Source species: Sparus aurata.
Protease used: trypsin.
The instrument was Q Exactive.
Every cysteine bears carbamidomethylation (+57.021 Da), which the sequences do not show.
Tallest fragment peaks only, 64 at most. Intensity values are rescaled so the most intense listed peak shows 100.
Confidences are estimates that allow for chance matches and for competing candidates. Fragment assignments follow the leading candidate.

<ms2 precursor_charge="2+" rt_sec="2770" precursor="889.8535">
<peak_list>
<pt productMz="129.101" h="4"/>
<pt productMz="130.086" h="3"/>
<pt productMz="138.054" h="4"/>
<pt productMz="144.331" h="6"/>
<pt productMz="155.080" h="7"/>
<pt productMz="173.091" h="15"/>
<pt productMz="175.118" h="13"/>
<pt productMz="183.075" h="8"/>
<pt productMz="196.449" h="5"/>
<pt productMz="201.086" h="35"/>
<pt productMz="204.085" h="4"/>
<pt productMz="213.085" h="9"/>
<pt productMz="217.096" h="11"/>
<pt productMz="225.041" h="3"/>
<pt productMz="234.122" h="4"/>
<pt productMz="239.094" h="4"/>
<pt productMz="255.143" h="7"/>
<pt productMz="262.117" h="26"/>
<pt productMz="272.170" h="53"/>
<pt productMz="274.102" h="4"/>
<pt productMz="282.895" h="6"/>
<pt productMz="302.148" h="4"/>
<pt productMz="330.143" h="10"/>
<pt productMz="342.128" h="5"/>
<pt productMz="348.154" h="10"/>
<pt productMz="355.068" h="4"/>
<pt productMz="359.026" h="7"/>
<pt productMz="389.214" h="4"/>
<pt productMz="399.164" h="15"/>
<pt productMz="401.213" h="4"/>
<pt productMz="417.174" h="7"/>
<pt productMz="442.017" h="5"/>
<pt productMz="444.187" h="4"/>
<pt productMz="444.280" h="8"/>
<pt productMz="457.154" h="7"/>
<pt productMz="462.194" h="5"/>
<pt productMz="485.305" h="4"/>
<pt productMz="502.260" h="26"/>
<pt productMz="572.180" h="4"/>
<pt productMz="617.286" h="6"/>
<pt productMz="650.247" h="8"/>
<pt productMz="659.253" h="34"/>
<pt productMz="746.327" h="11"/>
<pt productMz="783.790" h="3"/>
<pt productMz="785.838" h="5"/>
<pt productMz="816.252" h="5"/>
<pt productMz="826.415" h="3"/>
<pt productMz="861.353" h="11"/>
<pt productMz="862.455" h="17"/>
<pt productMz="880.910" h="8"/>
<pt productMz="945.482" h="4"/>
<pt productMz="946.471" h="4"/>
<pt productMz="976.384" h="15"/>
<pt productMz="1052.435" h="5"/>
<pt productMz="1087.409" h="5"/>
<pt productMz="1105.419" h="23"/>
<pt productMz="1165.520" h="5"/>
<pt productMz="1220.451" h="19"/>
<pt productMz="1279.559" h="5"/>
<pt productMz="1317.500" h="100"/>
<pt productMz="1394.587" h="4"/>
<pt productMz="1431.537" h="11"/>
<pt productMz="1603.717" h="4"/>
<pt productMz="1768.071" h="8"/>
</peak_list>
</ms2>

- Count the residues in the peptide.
  Residues: 15.

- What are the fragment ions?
  y1+ = 175.12 | y2+ = 272.17 | y3+ = 401.21 | y4+ = 502.26 | y5+ = 617.29 | y6+ = 746.33 | y7+ = 861.35 | y8+ = 976.38 | y9+ = 1105.42 | y10+ = 1220.45 | y11+ = 1317.50 | y11++ = 659.25 | y12+ = 1431.54 | b2+ = 201.09 | b3+ = 348.15 | b4+ = 462.19 | y2-NH3+ = 255.14 | y9-H2O+ = 1087.41 | y11-H2O++ = 650.25 | b2-H2O+ = 183.08 | b3-H2O+ = 330.14 | b4-H2O+ = 444.19 | a2+ = 173.09 | PD internal = 213.09 | FN-CO internal = 234.12 | FN internal = 262.12 | PDE internal = 342.13 | PDED internal = 457.15 | PDEDD internal = 572.18

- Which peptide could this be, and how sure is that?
  EAFNPDEDDEDTEPR (prob. 99%)

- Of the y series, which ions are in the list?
  y1, y2, y3, y4, y5, y6, y7, y8, y9, y10, y11 and y12.

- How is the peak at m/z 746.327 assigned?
  The annotation at m/z 746.327 is y6+, which stands for the last 6 residues (EDTEPR), charge 1+.

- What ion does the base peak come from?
  m/z 1317.500 is identified as y11+, representing the last 11 residues (PDEDDEDTEPR), charge 1+.